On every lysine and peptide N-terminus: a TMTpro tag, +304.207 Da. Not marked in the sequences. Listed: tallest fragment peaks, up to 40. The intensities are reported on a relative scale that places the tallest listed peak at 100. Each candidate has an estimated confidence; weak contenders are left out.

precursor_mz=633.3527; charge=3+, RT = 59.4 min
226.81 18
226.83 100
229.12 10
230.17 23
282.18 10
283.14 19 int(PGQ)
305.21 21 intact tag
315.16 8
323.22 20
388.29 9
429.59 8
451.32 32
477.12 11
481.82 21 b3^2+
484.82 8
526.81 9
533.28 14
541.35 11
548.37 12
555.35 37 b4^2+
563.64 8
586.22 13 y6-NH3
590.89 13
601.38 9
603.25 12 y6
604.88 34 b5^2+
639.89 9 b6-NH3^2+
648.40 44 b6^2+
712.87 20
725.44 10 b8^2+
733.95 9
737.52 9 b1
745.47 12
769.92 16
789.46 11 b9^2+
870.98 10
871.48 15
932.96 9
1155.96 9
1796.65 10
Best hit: KPQFVSPGQMGN
Chance of being right: 0.99
Mods: only the fixed ones; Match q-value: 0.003; Specificity: one end was not made by the enzyme; Order not shown by the fragments: P2-Q3, P7-G8, M10-N12

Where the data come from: Peptides were generated by digestion with trypsin. Analysis was carried out on Orbitrap Fusion Lumos.